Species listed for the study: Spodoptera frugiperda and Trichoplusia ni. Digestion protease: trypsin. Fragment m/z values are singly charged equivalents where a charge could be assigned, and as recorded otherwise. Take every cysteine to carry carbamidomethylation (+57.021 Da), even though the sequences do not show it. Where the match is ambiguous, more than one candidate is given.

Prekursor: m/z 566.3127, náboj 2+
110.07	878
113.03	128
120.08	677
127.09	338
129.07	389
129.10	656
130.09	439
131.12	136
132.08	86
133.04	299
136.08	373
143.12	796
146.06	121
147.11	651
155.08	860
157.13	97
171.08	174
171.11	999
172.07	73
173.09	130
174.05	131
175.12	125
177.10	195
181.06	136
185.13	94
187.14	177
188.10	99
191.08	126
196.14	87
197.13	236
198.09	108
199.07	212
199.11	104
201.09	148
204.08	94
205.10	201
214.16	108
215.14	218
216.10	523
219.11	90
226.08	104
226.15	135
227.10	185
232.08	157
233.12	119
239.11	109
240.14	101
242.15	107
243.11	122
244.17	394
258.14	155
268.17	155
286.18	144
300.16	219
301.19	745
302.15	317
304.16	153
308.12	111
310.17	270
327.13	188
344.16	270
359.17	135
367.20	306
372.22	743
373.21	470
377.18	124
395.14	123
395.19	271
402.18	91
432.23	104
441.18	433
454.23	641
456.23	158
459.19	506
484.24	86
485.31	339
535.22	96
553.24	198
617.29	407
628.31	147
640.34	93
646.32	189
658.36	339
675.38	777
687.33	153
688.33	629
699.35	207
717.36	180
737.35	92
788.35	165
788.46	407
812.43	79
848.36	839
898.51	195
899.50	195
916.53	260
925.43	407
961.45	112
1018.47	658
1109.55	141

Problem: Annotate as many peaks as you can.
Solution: 147.11 y1, 244.17 y2, 301.19 y3, 372.22 y4, 485.31 y5, 675.38 y6, 916.53 y8, 216.10 b2, 344.16 b3, 129.10 y1-18, 130.09 y1-17, 226.15 y2-18, 658.36 y6-17, 899.50 y8-17, 198.09 b2-18, 199.07 b2-17, 327.13 b3-17, 188.10 a2, 242.15 internal IAG, 432.23 internal QIW[Trp->Kynurenin]

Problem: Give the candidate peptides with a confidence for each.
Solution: TNQIW[Trp->Kynurenin]IAGPK
Confidence: good
Alternative assignments: -

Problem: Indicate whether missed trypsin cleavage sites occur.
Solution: No, none.